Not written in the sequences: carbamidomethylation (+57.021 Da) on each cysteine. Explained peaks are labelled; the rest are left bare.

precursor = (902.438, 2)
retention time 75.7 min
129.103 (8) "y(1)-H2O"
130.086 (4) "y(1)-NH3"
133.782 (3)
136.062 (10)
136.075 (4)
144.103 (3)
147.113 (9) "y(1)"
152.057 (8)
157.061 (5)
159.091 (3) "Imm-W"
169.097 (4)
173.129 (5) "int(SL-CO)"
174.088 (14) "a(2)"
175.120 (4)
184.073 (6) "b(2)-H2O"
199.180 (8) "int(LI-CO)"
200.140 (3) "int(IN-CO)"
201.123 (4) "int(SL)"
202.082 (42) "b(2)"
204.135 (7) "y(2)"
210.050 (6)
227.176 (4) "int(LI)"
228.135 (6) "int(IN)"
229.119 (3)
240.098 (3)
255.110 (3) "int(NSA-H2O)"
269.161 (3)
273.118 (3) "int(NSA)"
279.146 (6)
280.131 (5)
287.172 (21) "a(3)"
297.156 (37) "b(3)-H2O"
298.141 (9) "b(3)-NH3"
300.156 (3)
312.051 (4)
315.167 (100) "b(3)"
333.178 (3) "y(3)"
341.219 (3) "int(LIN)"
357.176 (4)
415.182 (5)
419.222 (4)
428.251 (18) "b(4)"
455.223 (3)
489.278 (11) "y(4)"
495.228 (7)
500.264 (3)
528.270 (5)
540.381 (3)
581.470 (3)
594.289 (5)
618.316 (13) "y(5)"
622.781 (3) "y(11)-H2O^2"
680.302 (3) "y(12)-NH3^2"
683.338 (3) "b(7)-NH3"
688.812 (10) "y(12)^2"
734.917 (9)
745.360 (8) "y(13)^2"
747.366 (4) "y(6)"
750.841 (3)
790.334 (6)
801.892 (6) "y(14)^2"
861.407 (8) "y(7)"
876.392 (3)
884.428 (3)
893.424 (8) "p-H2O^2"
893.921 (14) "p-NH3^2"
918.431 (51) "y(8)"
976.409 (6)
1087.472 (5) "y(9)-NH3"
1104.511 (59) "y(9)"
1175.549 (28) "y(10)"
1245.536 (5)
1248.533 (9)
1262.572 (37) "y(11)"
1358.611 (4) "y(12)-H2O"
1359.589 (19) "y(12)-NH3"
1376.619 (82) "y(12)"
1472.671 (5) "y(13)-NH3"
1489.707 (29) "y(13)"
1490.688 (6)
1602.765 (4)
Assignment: NSLINSAWGNEEREGK
Reliability: 99%
Molecular formula: C75H118N24O28; Calculated monoisotopic mass: 1802.8547 Da; Matched intensity: 81%; Bonds covered: 14 of 15; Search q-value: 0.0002; Protein match: 32 kDa GBP (lec-2, Q20684); Species: Caenorhabditis elegans; Observed mass: 1802.861 Da; Order not fixed by the main ion series: N1-S2

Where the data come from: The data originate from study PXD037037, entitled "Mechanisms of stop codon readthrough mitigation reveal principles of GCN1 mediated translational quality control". Species in the dataset: Caenorhabditis elegans and Homo sapiens. Cleaved with trypsin. Spectra were recorded on Q Exactive HF using HCD fragmentation.